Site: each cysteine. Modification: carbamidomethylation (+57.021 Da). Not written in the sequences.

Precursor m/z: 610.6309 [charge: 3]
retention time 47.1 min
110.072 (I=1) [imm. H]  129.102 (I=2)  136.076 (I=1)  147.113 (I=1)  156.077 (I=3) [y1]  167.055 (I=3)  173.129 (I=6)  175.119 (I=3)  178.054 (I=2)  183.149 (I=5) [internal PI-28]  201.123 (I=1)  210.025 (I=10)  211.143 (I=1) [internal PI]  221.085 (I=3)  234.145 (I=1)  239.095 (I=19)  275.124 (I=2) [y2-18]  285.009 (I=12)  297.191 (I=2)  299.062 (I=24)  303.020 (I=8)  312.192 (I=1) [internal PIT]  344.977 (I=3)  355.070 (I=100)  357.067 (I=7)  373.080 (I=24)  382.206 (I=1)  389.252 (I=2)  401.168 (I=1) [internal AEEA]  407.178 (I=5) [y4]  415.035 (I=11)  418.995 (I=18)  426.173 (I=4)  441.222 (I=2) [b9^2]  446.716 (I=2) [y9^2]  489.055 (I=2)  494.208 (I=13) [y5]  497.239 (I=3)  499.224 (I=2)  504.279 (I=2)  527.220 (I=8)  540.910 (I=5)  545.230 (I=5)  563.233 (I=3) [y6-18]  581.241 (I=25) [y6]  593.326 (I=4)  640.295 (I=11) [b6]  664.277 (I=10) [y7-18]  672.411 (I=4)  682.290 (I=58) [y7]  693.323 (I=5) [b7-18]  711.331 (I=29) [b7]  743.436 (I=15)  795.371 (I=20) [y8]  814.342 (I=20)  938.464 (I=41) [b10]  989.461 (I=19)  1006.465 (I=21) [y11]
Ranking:
1. (-17.03)-QKAEEAAIGGPITSSGGHH - confident, 99%
Mods: cyclisation to pyroglutamate on the N-terminus
Molecular formula: C77H120N24O28
Monoisotopic mass: 1828.8704 Da
Neutral mass: 1828.871 Da
Residues whose order the peaks leave open: Q1-A6, G16-H18

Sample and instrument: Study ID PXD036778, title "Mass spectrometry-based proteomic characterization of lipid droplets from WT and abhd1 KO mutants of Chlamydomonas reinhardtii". The sample was sourced from Chlamydomonas reinhardtii. Sample details: material: isolated lipid droplets; treatment: nitrogen starvation; genotype: wild type. The digestion used trypsin. Measurements were performed with Q Exactive HF as the instrument.